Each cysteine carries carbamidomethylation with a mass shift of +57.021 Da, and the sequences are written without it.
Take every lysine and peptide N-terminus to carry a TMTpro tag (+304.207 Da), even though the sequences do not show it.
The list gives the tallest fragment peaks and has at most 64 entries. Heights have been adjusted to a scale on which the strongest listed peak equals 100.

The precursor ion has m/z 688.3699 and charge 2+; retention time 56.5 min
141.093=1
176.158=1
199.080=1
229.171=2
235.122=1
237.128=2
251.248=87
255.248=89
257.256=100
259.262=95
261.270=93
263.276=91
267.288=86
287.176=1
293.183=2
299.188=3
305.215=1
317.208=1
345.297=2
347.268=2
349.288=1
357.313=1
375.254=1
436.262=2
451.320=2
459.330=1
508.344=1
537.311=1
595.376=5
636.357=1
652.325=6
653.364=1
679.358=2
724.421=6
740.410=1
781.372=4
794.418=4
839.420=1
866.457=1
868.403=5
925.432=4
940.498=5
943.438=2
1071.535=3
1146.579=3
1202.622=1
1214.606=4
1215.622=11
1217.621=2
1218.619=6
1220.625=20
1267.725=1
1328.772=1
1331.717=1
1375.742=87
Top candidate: MTDESGK
Assignment confidence: 85%
Modified residues: only the fixed ones | Chemical formula: C45[13C]14H100N10[15N]4O20S | Precursor error: -4.2 ppm | Matched intensity: 15% | Cleavages seen: 6 of 6 | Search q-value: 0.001 | Order not shown by the fragments: none
Peak annotations: 305.215 -> intact tag, 436.262 -> b1, 451.320 -> y1, 508.344 -> y2, 537.311 -> b2, 595.376 -> y3, 652.325 -> b3, 679.358 -> precursor-H2O 2+, 724.421 -> y4, 781.372 -> b4, 868.403 -> b5, 925.432 -> b6, 940.498 -> y6, 1375.742 -> precursor

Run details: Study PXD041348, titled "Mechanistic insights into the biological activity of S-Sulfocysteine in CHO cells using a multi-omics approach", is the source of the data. In terms of species, the sample is from Cricetulus griseus. Sample conditions: run type: fraction series; strain: CHO-K1 GS; material: cells; extract: tryptic peptides, high pH reversed-phase fraction; fraction: fraction 2. Digested with trypsin. Instrument = timsTOF Pro.